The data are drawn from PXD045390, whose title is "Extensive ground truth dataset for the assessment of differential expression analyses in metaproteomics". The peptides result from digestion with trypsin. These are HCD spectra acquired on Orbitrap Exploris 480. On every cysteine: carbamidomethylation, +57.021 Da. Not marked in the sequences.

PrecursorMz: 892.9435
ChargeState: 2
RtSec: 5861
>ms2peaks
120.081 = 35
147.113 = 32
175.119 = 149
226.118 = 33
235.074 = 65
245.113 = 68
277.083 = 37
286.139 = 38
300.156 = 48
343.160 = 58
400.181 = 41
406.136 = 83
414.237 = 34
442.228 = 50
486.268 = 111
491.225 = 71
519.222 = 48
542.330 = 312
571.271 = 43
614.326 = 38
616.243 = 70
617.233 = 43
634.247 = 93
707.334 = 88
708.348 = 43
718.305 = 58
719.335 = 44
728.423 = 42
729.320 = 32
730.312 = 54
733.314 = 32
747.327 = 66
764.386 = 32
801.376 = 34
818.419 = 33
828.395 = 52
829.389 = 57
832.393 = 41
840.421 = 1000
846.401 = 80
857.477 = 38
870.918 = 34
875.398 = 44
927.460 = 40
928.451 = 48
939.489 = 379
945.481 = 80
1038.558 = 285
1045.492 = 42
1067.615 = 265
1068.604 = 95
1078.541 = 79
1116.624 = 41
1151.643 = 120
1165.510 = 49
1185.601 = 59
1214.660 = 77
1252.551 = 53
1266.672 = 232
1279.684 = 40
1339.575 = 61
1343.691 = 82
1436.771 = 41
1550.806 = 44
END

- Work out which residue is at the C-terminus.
  R (arginine).

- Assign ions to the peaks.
  175.119: y(1); 486.268: y(4); 614.326: y(6); 840.421: y(8); 939.489: y(9); 1038.558: y(10); 1151.643: y(11); 1266.672: y(12); 1436.771: y(14); 1550.806: y(15); 235.074: b(2); 406.136: b(4); 519.222: b(5); 634.247: b(6); 747.327: b(7); 846.401: b(8); 945.481: b(9); 616.243: b(6)-H2O; 729.320: b(7)-H2O; 730.312: b(7)-NH3; 828.395: b(8)-H2O; 927.460: b(9)-H2O; 928.451: b(9)-NH3; 491.225: a(5); 719.335: a(7); 226.118: internal-GAP; 400.181: internal-NGLD

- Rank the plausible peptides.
  SM(ox)NGLDIVVPEGAPVDR
Estimated confidence: 99%
Further peaks fit a co-eluting peptide: GDLGVEM(ox)PLESVPGIQK (2+), giving 147.113: y(1); 286.139: b(3); 343.160: b(4); 442.228: b(5); 542.330: y(5); 571.271: b(6); 718.305: b(7); 857.477: y(8); 1067.615: y(10); 1343.691: y(12)